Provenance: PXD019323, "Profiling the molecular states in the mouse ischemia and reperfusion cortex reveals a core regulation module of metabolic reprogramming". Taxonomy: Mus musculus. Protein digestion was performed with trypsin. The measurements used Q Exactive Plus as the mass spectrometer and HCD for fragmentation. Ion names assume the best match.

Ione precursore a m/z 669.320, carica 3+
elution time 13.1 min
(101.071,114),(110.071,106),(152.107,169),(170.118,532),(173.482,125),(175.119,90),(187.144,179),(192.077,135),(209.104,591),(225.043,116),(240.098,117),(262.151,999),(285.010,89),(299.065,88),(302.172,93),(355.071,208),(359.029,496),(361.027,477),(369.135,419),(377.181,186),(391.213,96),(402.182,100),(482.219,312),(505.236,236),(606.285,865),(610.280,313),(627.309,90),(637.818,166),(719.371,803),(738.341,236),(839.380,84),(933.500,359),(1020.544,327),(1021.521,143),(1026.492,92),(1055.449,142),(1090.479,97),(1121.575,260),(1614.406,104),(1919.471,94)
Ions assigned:
175.12,y1 +R
262.15,y2 +S
377.18,y3 +D
505.24,y4 +Q
606.29,y5 +T
719.37,y6 +L
933.50,y7 +K(hib)
1020.54,y8 +S
1121.58,y9 +T
209.10,b2 +AH
369.14,b3 +C(cam)
482.22,b4 +I
610.28,b5 +Q
738.34,b6 +Q
1055.45,b9-H2O
302.17,SK(hib) internal
402.18,C(cam)IQ internal
101.07,Imm-Q
110.07,Imm-H
Call: AHC(cam)IQQM(ox)TSK(hib)LTQDSR
Certainty: highly likely, 90%
Elemental formula: C80H136N26O30S2
Bonds covered: 14 of 15
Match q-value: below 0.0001